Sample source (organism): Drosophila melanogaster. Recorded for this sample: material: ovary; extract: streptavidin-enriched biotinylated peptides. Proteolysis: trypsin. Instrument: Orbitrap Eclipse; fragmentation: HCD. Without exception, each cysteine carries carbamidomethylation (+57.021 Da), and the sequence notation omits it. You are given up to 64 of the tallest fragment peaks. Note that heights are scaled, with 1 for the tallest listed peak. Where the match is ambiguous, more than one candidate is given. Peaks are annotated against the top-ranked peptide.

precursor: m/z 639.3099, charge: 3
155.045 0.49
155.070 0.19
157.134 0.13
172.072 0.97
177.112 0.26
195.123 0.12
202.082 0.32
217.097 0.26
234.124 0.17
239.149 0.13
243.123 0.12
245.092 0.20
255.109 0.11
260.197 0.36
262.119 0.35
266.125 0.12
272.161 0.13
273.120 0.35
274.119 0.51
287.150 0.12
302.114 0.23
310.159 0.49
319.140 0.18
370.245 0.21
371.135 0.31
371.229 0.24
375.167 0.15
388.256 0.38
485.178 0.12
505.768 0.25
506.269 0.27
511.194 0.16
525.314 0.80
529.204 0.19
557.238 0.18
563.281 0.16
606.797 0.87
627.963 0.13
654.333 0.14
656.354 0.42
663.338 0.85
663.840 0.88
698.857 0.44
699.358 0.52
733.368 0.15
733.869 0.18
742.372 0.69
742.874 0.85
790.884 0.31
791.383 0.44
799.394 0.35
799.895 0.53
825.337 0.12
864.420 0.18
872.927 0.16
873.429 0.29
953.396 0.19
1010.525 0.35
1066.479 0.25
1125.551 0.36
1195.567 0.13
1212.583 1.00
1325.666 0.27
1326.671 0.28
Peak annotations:
- 155.045: b2-NH3
- 172.072: b2
- 202.082: int NS
- 234.124: int NF-CO
- 255.109: int NSA-H2O
- 260.197: y2
- 262.119: int NF
- 266.125: int HQ
- 272.161: int SAL
- 273.120: int NSA
- 302.114: b3-NH3
- 319.140: b3
- 370.245: y3-H2O
- 371.229: y3-NH3
- 388.256: y3
- 505.768: y6++
- 506.269: y6++ iso1
- 525.314: y4
- 557.238: int SDK(+226.08)
- 563.281: y7++
- 606.797: y8++
- 654.333: y9-H2O++
- 656.354: y5
- 663.338: y9++
- 663.840: y9++ iso1
- 698.857: y10++
- 699.358: y10++ iso1
- 733.368: y11-H2O++
- 733.869: y11-H2O++ iso1
- 742.372: y11++
- 742.874: y11++ iso1
- 790.884: y12-NH3++
- 791.383: y12-NH3++ iso1
- 799.394: y12++
- 799.895: y12++ iso1
- 864.420: y13-NH3++
- 872.927: y13++
- 873.429: y13++ iso1
- 1010.525: y6
- 1125.551: y7
- 1195.567: y8-NH3
- 1212.583: y8
- 1325.666: y9
- 1326.671: y9 iso1
Assignment: GNFNSALSDK(+226.08)MHQLK
Confidence: 90%
PTMs: biotinylation on K10 | Molecular formula: C82H130N24O25S2 | Calculated mass: 1914.9080 Da | Error: -0.1 ppm | Explained intensity: 80% | Cleavages seen: 12 of 14 | Protein: Enhancer of mRNA-decapping protein 3 (Edc3, Q9VVI2) | Location: 161-175 | Protein's organism: Drosophila melanogaster | Residues the ladder does not order: G1-N2, L14-K15